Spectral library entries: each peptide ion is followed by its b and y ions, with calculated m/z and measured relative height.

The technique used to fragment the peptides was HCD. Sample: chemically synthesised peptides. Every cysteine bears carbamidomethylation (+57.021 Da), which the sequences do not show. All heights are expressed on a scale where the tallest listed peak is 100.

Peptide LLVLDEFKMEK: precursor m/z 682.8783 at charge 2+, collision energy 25
147.11,"11" (y1)
227.18,"98" (b2)
276.16,"5" (y2)
326.24,"44" (b3)
407.20,"10" (y3)
439.33,"6" (b4)
463.72,"2" (y7++)
520.26,"13" (y8++)
535.29,"5" (y4)
554.35,"5" (b5)
569.79,"96" (y9++)
609.83,"1" (b10++)
626.34,"27" (y10++)
682.36,"100" (y5)
811.40,"17" (y6)
830.47,"3" (b7)
926.43,"49" (y7)
958.56,"2" (b8)
1039.51,"73" (y8)
1089.60,"4" (b9)
1138.58,"60" (y9)
1218.64,"8" (b10)
1251.67,"2" (y10)

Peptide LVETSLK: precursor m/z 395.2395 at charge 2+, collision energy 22
147.11,"2" (y1)
213.16,"31" (b2)
260.20,"1" (y2)
289.16,"1" (y5++)
338.70,"2" (y6++)
342.20,"1" (b3)
347.23,"2" (y3)
443.25,"1" (b4)
448.28,"8" (y4)
530.28,"1" (b5)
577.32,"100" (y5)
643.37,"1" (b6)
676.39,"26" (y6)

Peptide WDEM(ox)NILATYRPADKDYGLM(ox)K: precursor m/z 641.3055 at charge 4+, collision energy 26
147.11,"9" (y1)
294.15,"6" (y2)
302.11,"22" (b2)
431.16,"6" (b3)
435.72,"5" (y7++)
464.25,"7" (y4)
525.26,"8" (y13+++)
548.94,"13" (y14+++)
577.28,"4" (y10++)
586.63,"23" (y15+++)
624.33,"15" (y16+++)
627.32,"19" (y5)
655.33,"5" (y11++)
662.34,"9" (y17+++)
692.23,"23" (b5)
711.36,"16" (y18+++)
736.86,"11" (y12++)
742.34,"14" (y6)
754.37,"18" (y19+++)
787.39,"46" (y13++)
792.71,"24" (y20+++)
805.32,"27" (b6)
822.91,"100" (y14++)
870.44,"7" (y7)
879.45,"70" (y15++)
935.99,"4" (y16++)
993.01,"6" (y17++)
1153.56,"3" (y10)

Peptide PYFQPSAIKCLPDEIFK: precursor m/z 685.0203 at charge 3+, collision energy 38
147.11,"84" (y1)
204.14,"15" (y3++)
261.12,"100" (b2)
294.18,"69" (y2)
407.27,"22" (y3)
408.19,"20" (b3)
511.25,"11" (y8++)
536.25,"44" (b4)
651.33,"17" (y5)
748.39,"73" (y6)
759.41,"23" (y13++)
861.47,"25" (y7)
904.46,"14" (b8)
1021.50,"35" (y8)
1149.60,"23" (y9)

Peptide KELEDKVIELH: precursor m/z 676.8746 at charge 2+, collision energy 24
156.08,"100" (y1)
258.14,"4" (b2)
269.16,"28" (y2)
371.23,"6" (b3)
398.20,"14" (y3)
500.27,"5" (b4)
511.29,"9" (y4)
548.31,"11" (y9++)
599.34,"9" (b10++)
610.36,"5" (y5)
612.83,"22" (y10++)
615.30,"9" (b5)
738.45,"8" (y6)
743.39,"5" (b6)
842.46,"8" (b7)
853.48,"9" (y7)
955.55,"7" (b8)
1084.59,"19" (b9)
1095.60,"18" (y9)
1197.67,"44" (b10)
1224.65,"7" (y10)

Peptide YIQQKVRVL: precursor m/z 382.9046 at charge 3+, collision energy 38
132.10,"9" (y1)
231.17,"7" (y2)
277.15,"2" (b2)
307.72,"5" (y5++)
387.27,"58" (y3)
405.21,"1" (b3)
435.78,"2" (y7++)
486.34,"100" (y4)
492.32,"2" (y8++)
614.43,"94" (y5)
742.49,"81" (y6)
870.55,"19" (y7)

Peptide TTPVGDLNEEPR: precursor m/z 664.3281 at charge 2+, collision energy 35
175.12,"12" (y1)
203.10,"16" (b2)
272.17,"45" (y2)
401.21,"9" (y3)
530.26,"6" (y4)
563.28,"76" (y10++)
644.30,"16" (y5)
757.38,"28" (y6)
872.41,"11" (y7)
929.43,"100" (y8)
1028.50,"30" (y9)
1125.55,"39" (y10)

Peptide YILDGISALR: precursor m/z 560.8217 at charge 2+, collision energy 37
175.12,"17" (y1)
277.15,"23" (b2)
288.20,"2" (y2)
359.24,"4" (y3)
390.24,"1" (b3)
446.27,"18" (y4)
505.27,"1" (b4)
559.36,"5" (y5)
616.38,"81" (y6)
731.40,"50" (y7)
844.49,"100" (y8)
957.57,"6" (y9)

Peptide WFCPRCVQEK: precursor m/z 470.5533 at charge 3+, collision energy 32
147.11,"16" (y1)
276.16,"10" (y2)
334.15,"2" (b2)
404.21,"3" (y3)
458.74,"25" (y7++)
503.28,"1" (y4)
503.72,"2" (b7++)
538.75,"40" (y8++)
612.29,"100" (y9++)
632.27,"3" (b9++)
663.31,"2" (y5)
819.41,"1" (y6)
916.47,"25" (y7)
1076.50,"1" (y8)

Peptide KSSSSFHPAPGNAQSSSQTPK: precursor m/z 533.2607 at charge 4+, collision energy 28
147.11,"1" (y1)
216.13,"4" (b2)
244.17,"9" (y2)
324.17,"2" (y6++)
342.84,"1" (b10+++)
345.21,"4" (y3)
367.69,"5" (y7++)
381.18,"3" (b7++)
399.86,"6" (b12+++)
423.54,"19" (b13+++)
431.72,"4" (y8++)
465.23,"17" (b9++)
466.22,"4" (b14+++)
467.24,"1" (y9++)
473.27,"4" (y4)
495.24,"6" (b15+++)
513.75,"2" (b10++)
524.25,"5" (b16+++)
524.26,"5" (y10++)
542.26,"20" (b11++)
560.30,"17" (y5)
599.29,"100" (b12++)
601.29,"1" (y12++)
624.30,"1" (b6)
634.80,"53" (b13++)
647.34,"28" (y6)
685.34,"6" (y14++)
698.83,"10" (b14++)
734.37,"66" (y7)
742.35,"1" (b15++)
761.36,"7" (b7)
827.40,"2" (y16++)
862.43,"6" (y8)
929.45,"7" (b9)

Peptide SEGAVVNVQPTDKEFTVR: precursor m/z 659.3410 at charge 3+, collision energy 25
175.12,"2" (y1)
217.08,"23" (b2)
274.10,"13" (b3)
345.14,"14" (b4)
375.24,"1" (y3)
444.21,"8" (b5)
522.30,"1" (y4)
543.28,"2" (b6)
546.79,"9" (y9++)
610.82,"4" (y10++)
651.35,"1" (y5)
657.32,"1" (b7)
660.35,"7" (y11++)
717.37,"35" (y12++)
766.91,"78" (y13++)
779.44,"2" (y6)
816.44,"45" (y14++)
851.96,"11" (y15++)
880.47,"100" (y16++)
944.99,"1" (y17++)
1092.57,"14" (y9)
1220.63,"3" (y10)
1433.74,"2" (y12)